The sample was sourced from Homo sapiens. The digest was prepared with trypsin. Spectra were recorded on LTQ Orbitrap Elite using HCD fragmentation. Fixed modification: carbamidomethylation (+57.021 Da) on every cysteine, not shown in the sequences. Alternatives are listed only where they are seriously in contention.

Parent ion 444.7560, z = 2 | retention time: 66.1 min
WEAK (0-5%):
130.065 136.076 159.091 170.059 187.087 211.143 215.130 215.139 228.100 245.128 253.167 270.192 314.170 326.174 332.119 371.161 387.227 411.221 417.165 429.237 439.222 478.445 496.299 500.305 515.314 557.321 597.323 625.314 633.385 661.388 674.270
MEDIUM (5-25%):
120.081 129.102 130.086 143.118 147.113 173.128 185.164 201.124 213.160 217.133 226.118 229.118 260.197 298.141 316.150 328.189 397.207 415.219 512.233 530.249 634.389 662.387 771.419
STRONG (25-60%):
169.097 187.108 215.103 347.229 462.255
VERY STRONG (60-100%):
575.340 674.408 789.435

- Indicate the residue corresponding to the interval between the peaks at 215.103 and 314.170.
  The match is valine (V): gap 99.067, residue mass 99.068.

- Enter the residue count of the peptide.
  8 amino acid residues.

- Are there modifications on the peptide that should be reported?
  No, nothing to report.

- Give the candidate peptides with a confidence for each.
  VDVLDSIK (very strong)

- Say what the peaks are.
  789.435 y7 | 674.408 y6 | 575.340 y5 | 215.103 b2 | 187.108 a2 | 462.255 y4 | 347.229 y3 | 147.113 y1 | 129.102 y1-H2O | 415.219 internal VLDS | 260.197 y2 | 316.150 internal LDS | 298.141 internal LDS-H2O | 328.189 internal DVL | 130.086 y1-NH3 | 185.164 internal VL-CO | 771.419 y7-H2O | 201.124 internal SI | 229.118 internal LD | 213.160 internal VL | 173.128 internal SI-CO | 314.170 b3 | 429.237 internal LDSI